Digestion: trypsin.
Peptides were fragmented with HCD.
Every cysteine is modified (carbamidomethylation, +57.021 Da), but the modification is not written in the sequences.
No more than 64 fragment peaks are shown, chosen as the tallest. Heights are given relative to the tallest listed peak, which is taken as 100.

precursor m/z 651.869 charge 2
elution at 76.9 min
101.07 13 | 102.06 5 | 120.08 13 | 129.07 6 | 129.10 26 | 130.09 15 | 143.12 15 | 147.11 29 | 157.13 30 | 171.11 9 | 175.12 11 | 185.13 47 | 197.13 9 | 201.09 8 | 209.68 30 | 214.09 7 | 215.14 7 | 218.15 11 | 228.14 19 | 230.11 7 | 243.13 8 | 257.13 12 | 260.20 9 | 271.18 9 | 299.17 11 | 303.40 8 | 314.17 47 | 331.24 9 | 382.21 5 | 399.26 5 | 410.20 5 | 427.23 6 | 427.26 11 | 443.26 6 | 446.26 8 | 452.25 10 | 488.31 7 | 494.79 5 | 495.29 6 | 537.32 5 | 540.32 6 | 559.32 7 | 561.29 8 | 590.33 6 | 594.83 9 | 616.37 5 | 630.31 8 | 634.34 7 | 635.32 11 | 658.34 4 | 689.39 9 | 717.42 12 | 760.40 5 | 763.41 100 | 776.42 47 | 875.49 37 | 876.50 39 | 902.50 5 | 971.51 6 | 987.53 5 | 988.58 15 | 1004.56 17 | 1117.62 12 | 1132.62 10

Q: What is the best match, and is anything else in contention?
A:
1. GLGAQLPEAYRK (very likely)

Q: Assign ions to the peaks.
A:
imm(Q) 101.07
imm(E) 102.06
y1-H2O 129.10
y1-NH3 130.09
a2 143.12
y1 147.11
b2 171.11
b3 228.14
internal-GAQ 257.13
a4 271.18
b4 299.17
y6++ 382.21
b5-NH3 410.20
b5 427.23
y4 537.32
b6 540.32
y6 763.41
y7 876.50
y8-NH3 987.53
y8 1004.56
y10 1132.62
Probably co-isolated: LAELVSKDDLAK, charge 2, m/z 651.37; its peaks: b2 185.13, y2 218.15, b3 314.17, y3 331.24, b4 427.26, y4 446.26, y5 561.29, y6 689.39, y7 776.42, y8 875.49, b9 971.51, y9 988.58, y10 1117.62